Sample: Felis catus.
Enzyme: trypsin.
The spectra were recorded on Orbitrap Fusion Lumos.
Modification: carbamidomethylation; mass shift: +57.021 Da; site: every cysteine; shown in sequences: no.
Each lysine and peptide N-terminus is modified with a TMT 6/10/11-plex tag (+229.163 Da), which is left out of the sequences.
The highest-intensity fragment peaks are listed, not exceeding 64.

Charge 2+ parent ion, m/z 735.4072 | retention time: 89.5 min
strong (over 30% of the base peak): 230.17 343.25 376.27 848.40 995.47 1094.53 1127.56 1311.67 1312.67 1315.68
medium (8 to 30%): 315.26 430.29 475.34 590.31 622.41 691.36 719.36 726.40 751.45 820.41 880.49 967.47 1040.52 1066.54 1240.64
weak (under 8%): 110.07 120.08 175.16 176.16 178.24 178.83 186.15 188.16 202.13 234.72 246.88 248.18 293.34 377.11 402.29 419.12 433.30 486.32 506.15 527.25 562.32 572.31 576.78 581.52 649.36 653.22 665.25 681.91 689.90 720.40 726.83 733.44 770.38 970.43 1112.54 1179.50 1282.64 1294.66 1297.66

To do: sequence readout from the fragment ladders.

The precursor sits at m/z 735.4072 with charge 2+, so the neutral mass is 1468.800 Da.

Starting from water plus a proton (19.018), the y series reads from the C-terminus:
y1 376.27: +357.25 = K(+229.16)
y2 475.34: +99.07 = V
y3 622.41: +147.07 = F
y4 751.45: +129.04 = E
y5 880.49: +129.04 = E
y6 1040.52: +160.03 = C(+57.02)
y7 1127.56: +87.04 = S
Difference between MH+ and the last y ion: 342.25 = L/I with the terminal +229.16

b ions read from the N-terminal end; the starting point is a proton (1.007):
b1 343.25: +342.24 = L/I with the terminal +229.16
b2 430.29: +87.04 = S
b3 590.31: +160.02 = C(+57.02)
b4 719.36: +129.05 = E
b5 848.40: +129.04 = E
b6 995.47: +147.07 = F
b7 1094.53: +99.06 = V
From the final b ion to the full peptide (MH+, water subtracted): 357.27 = K(+229.16)

LSCEEFVK matches; calculated mass 1468.800 Da. Telling L from I takes more than these masses.

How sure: near certain
Marked peaks: {"120.08": "immonium F", "230.17": "whole tag", "315.26": "a1", "343.25": "b1", "376.27": "y1", "377.11": "int. SCE", "402.29": "a2", "419.12": "int. CEE", "430.29": "b2", "475.34": "y2", "506.15": "int. SCEE", "562.32": "a3", "572.31": "b3-H2O", "590.31": "b3", "622.41": "y3", "691.36": "a4", "719.36": "b4", "726.40": "prec-H2O++", "733.44": "y4-H2O", "751.45": "y4", "820.41": "a5", "848.40": "b5", "880.49": "y5", "967.47": "a6", "995.47": "b6", "1040.52": "y6", "1066.54": "a7", "1094.53": "b7", "1127.56": "y7"}